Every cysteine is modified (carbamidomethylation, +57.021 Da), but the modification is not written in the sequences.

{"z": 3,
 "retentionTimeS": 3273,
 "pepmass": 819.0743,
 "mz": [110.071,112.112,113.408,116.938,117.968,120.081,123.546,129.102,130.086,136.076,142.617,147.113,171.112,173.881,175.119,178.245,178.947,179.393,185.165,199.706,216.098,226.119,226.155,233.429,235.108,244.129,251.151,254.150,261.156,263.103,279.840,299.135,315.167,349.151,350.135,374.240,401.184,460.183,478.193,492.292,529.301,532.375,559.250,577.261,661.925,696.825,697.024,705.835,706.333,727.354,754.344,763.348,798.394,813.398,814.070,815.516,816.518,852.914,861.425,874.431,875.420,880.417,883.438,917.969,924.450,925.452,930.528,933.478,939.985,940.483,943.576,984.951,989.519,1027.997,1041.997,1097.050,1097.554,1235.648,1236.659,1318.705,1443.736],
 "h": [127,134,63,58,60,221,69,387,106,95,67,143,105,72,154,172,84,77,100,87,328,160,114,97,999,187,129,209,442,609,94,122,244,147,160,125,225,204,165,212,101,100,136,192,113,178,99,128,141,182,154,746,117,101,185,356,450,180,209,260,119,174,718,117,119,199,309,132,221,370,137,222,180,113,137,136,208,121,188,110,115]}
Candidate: DFSQVIPSNIGLTDPTTSGLINK and a potassium ion in place of a proton (+37.956 Da), position not fixed by the fragments
Certainty: 40%
Alternative assignments: none
Observed mass: 2454.201 Da
Identified fragments:
immonium F: 120.081
y1-H2O: 129.102
y1-NH3: 130.086
y1: 147.113
a2: 235.108
y2-NH3: 244.129
y2: 261.156
b2: 263.103
int. PSN: 299.135
int. SQV: 315.167
b3: 350.135
y3: 374.240
b4-H2O: 460.183
b4: 478.193
b5-H2O: 559.250
b5: 577.261
precursor-NH3(3+): 813.398
b8: 874.431
y17(2+): 883.438
y9: 930.528
y18(2+): 939.985
y18(2+) isotope: 940.483
y19(2+): 989.519

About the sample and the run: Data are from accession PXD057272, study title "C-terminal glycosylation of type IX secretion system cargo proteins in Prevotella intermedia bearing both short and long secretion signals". The specimen is from Prevotella intermedia ATCC 25611 = DSM 20706. Proteolysis was carried out with trypsin. The experiment used Orbitrap Fusion Lumos as its mass spectrometer.